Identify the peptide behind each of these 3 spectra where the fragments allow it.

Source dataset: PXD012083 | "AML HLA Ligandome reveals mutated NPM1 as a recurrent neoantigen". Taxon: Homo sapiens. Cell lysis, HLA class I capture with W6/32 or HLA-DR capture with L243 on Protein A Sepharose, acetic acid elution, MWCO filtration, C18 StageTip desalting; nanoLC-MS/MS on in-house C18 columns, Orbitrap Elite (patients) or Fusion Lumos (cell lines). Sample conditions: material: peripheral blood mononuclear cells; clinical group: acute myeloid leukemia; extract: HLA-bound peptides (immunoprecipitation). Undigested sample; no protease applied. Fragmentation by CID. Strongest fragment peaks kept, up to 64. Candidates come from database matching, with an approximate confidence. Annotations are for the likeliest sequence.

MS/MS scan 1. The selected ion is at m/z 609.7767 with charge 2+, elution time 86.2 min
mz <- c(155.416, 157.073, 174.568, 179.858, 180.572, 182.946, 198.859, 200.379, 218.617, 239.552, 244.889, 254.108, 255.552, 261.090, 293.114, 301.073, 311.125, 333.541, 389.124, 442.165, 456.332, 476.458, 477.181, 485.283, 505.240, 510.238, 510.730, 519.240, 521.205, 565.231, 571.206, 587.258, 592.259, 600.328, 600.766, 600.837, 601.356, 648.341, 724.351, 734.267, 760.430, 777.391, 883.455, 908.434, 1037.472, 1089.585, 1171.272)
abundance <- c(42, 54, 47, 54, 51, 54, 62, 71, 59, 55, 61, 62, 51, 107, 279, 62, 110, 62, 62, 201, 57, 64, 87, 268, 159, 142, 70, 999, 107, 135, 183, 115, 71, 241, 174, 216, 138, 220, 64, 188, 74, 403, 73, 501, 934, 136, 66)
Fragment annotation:
- 261.090: internal-EM
- 293.114: y(2)-H2O
- 311.125: y(2)
- 442.165: y(3)
- 485.283: b(4)
- 510.238: b(8)-H2O++
- 510.730: b(8)-NH3++
- 519.240: b(8)++
- 571.206: y(4)
- 600.766: precursor-H2O++
- 648.341: b(5)
- 734.267: y(5)
- 777.391: b(6)
- 908.434: b(7)
- 1037.472: b(8)
Matches:
* SRIQYEMEY, confident, 99%
Error: +0.1 ppm

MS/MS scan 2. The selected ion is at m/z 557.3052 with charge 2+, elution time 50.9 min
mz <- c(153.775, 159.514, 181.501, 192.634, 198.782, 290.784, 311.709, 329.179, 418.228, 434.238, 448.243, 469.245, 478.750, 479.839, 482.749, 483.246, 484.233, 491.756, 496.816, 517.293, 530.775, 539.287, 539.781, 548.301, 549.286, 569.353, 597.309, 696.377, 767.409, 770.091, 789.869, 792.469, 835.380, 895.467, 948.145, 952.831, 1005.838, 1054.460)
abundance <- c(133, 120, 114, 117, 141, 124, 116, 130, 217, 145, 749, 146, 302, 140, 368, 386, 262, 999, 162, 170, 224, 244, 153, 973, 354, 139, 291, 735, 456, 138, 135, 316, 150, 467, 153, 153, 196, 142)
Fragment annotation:
- 329.179: y(3)-H2O
- 418.228: y(4)
- 448.243: b(9)++
- 469.245: b(5)
- 482.749: b(10)-H2O++
- 483.246: b(10)-NH3++
- 491.756: b(10)++
- 517.293: y(5)
- 548.301: precursor-H2O++
- 597.309: b(6)
- 696.377: b(7)
- 767.409: b(8)
- 895.467: b(9)
Matches:
* GPRSAQVAQSL, confident, 99%
Error: +1.8 ppm

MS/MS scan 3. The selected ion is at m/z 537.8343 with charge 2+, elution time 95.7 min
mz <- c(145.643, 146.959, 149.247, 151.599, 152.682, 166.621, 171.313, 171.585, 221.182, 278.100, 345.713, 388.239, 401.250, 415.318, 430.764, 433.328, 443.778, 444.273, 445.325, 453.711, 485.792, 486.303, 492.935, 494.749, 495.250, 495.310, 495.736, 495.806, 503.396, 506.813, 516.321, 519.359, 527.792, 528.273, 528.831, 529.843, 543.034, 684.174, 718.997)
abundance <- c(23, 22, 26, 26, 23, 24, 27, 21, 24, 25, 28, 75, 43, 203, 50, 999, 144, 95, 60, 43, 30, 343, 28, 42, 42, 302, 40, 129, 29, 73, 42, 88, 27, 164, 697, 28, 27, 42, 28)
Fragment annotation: no assignments
Matches: none found